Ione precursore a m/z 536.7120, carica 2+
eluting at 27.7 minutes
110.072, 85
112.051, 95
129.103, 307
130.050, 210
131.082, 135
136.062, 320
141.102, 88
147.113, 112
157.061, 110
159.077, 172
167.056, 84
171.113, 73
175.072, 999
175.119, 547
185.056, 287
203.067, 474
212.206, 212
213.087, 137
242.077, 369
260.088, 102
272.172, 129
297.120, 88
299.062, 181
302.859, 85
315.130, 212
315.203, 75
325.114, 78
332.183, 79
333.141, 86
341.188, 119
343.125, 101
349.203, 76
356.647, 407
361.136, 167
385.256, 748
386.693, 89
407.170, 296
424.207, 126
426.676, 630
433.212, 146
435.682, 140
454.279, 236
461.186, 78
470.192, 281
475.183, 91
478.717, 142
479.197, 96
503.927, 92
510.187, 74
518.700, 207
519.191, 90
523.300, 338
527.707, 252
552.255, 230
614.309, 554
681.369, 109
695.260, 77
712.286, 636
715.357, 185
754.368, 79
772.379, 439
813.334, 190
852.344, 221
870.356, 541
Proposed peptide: DSGTC[Carbamidomethyl]S[Phospho]PLR
Assignment confidence: 0.99
Mods: carbamidomethylation on C5 and phosphorylation on S6 | Chemical formula: C38H66N13O19PS | Theoretical neutral mass: 1071.4056 Da | Error: +3.6 ppm | Intensity explained: 68% | Bond coverage: 7 of 8 | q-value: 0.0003 | Peptide ends: one end was not made by the enzyme
Ion assignments:
131.08 → internal GT-CO
159.08 → internal GT
175.07 → a2
175.12 → y1
185.06 → b2-H2O
203.07 → b2
242.08 → b3-H2O
260.09 → b3
333.14 → a4
343.13 → b4-H2O
356.65 → y5++
361.14 → b4
385.26 → y3
386.69 → y7-H3PO4++
407.17 → y6++
426.68 → y7-H2O++
435.68 → y7++
454.28 → y4-H3PO4
470.19 → y8-H2O++
479.20 → y8++
527.71 → p-H2O++
552.26 → y4
614.31 → y5-H3PO4
695.26 → y5-NH3
712.29 → y5
715.36 → y6-H3PO4
772.38 → y7-H3PO4
813.33 → y6
852.34 → y7-H2O
870.36 → y7

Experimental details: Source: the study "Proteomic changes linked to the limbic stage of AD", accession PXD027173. organism=Homo sapiens. Conditions of this sample: material: brain tissue, entorhinal cortex; clinical group: Alzheimer's disease (Braak stage III-IV); extract: Fe(III)-IMAC phosphopeptide enrichment. Enzyme: trypsin. Setup: Q Exactive HF, HCD.